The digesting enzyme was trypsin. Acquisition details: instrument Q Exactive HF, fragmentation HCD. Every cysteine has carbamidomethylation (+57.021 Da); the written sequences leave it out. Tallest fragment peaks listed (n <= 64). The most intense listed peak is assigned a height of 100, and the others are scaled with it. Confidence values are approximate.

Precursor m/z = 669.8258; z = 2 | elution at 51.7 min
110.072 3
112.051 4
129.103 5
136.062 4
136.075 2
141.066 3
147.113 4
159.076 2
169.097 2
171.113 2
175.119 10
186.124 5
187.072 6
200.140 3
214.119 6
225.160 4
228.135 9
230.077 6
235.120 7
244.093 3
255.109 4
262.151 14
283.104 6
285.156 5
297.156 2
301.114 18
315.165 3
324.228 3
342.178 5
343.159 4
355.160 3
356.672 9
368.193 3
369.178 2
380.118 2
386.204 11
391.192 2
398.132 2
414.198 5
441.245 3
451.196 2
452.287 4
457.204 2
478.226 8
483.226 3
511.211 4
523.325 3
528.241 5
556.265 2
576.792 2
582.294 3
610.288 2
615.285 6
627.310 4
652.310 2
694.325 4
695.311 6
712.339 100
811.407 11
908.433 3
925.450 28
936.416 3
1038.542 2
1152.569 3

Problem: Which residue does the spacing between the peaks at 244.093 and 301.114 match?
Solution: Taking the difference yields 57.021, in agreement with glycine (G), residue mass 57.021.

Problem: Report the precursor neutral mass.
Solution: 1337.637 Da, i.e. (m/z − 1.00728) × 2.

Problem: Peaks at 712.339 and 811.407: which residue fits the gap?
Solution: Observed 99.068, residue mass 99.068, matched to valine (V).

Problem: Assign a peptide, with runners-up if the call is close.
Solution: {"ADGGINVPHSESR": 0.99}

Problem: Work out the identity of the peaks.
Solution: 175.119 = y1 +R | 262.151 = y2 +S | 391.192 = y3 +E | 478.226 = y4 +S | 615.285 = y5 +H | 712.339 = y6 +P | 356.672 = y6++ | 811.407 = y7 +V | 925.450 = y8 +N | 1038.542 = y9 +I | 1152.569 = y11 +GG | 576.792 = y11++ | 187.072 = b2 +AD | 244.093 = b3 +G | 301.114 = b4 +G | 414.198 = b5 +I | 528.241 = b6 +N | 627.310 = b7 +V | 694.325 = y6-H2O | 695.311 = y6-NH3 | 283.104 = b4-H2O | 511.211 = b6-NH3 | 610.288 = b7-NH3 | 159.076 = a2 | 386.204 = a5 | 171.113 = GI internal | 186.124 = NV-CO internal | 200.140 = IN-CO internal | 214.119 = NV internal | 228.135 = IN internal | 230.077 = DGG internal | 235.120 = PH internal | 285.156 = GIN internal | 342.178 = GGIN internal | 343.159 = DGGI internal | 451.196 = PHSE internal | 110.072 = H immonium

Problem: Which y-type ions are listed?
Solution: y1, y2, y3, y4, y5, y6, y7, y8, y9 and y11.

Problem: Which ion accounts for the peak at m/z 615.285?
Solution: The signal at m/z 615.285 is annotated y5: the last 5 residues (HSESR), charge 1+.

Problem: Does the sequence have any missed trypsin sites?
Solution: Missed sites: 0.

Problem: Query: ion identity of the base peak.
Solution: At m/z 712.339: y6, corresponding to the last 6 residues (PHSESR), charge 1+.